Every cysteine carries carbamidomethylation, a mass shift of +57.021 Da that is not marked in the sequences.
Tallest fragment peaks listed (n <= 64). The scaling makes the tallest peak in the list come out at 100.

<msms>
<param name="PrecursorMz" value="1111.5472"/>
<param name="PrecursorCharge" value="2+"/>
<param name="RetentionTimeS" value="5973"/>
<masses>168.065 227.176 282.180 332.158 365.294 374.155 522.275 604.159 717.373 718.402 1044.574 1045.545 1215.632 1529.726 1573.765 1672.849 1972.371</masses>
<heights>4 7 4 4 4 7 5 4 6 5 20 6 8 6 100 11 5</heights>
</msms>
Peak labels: 718.402 y6; 1044.574 y10; 1215.632 y12; 1573.765 y15; 1672.849 y16; 227.176 b2
Proposed sequence: LLYCVPTCGNPTGASLTLER
Est. probability: 90%
Other candidates: none in contention
Mods: only the fixed ones
Molecular formula: C95H156N26O31S2
Monoisotopic mass: 2221.0871 Da
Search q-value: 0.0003
Stretches of unproven order: Y3-C4, P6-C8, G9-N10, P11-A14, S15-R20

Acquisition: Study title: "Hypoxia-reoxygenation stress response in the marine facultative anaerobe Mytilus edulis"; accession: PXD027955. The sample was obtained from Mytilus edulis. Sample conditions: material: digestive gland mitochondria; extract: phosphoprotein enrichment; treatment: hypoxia-reoxygenation (10 min anoxia, 15 min reoxygenation). Proteins were cut into peptides with trypsin. Recorded on Q Exactive.